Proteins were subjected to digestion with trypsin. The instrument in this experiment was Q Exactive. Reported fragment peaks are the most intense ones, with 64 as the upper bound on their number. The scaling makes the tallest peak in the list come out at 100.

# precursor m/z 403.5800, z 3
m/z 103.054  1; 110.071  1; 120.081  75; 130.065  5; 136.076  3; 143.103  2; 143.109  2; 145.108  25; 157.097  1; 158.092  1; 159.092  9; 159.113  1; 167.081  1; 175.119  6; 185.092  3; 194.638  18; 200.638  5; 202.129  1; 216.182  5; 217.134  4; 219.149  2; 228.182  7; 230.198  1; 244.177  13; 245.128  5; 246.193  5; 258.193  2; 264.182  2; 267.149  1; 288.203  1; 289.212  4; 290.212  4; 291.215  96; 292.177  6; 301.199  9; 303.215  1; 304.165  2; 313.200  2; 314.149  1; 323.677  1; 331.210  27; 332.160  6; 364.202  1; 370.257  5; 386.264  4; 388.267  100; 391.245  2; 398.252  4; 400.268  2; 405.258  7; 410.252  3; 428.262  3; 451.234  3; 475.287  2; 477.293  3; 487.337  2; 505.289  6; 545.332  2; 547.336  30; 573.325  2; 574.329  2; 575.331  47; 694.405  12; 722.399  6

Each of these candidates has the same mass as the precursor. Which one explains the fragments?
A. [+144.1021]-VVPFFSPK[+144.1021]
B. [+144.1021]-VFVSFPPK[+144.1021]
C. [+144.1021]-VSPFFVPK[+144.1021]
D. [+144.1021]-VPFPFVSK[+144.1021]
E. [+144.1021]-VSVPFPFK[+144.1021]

Candidate C: [+144.1021]-VSPFFVPK[+144.1021]. Counting the matched b and y ions gives 4 for A, 5 for B, 10 for C, 2 for D and 3 for E.

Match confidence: high
Peak assignments: 291.215 is y1, 388.267 is y2, 194.638 is y2++, 487.337 is y3, 391.245 is y5++, 244.177 is b1, 331.210 is b2, 428.262 is b3, 575.331 is b4, 722.399 is b5, 370.257 is y2-H2O, 313.200 is b2-H2O, 410.252 is b3-H2O, 216.182 is a1, 303.215 is a2, 400.268 is a3, 547.336 is a4, 694.405 is a5, 157.097 is internal SP-CO, 167.081 is internal SP-H2O, 185.092 is internal SP, 217.134 is internal PF-CO, 245.128 is internal PF, 314.149 is internal SPF-H2O, 332.160 is internal SPF, 120.081 is imm(F), 145.108 is whole tag